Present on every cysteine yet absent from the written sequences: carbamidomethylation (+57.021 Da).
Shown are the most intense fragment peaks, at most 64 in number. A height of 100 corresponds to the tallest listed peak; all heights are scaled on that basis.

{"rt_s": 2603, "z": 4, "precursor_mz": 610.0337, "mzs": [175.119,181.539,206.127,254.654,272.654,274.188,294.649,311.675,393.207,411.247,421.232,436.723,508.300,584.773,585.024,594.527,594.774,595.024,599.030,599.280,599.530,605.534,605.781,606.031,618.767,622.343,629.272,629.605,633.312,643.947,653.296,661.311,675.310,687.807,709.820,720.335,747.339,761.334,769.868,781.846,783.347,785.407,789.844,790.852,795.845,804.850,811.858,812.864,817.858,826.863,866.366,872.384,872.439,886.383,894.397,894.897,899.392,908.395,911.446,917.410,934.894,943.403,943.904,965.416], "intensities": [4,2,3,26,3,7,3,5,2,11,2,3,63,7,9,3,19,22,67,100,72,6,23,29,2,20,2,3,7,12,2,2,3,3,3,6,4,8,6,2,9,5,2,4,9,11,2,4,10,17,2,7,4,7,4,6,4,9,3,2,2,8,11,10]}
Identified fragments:
y4 508.300
precursor-NH3^4 iso1 606.031
y4^2 254.654
precursor-NH3^4 605.781
y5 622.343
y3 411.247
y20^4 iso1 585.024
y2 274.188
y20^4 584.773
y12^2 720.335
precursor-H2O^4 605.534
y13^2 769.868
y6 785.407
y5^2 311.675
y7 872.439
b8 899.392
y1 175.119
y3^2 206.127
y7^2 436.723
y16^2 911.446
y6^2 393.207
y17^3 661.311
Proposed peptide: TPEQCPSVVSLLSESYNPHVR + a calcium ion in place of two protons (+37.947 Da) (site open) (90%)
Source protein: 26S proteasome non-ATPase regulatory subunit 1 (PSMD1, Q99460)
Protein's organism: Homo sapiens

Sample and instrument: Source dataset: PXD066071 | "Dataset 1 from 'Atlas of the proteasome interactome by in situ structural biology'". The sample originates from Homo sapiens. Conditions of this sample: treatment: in situ SDA crosslinking with UV; fraction: SEC fraction 7. The proteins were cleaved with trypsin. Acquired on Orbitrap Eclipse.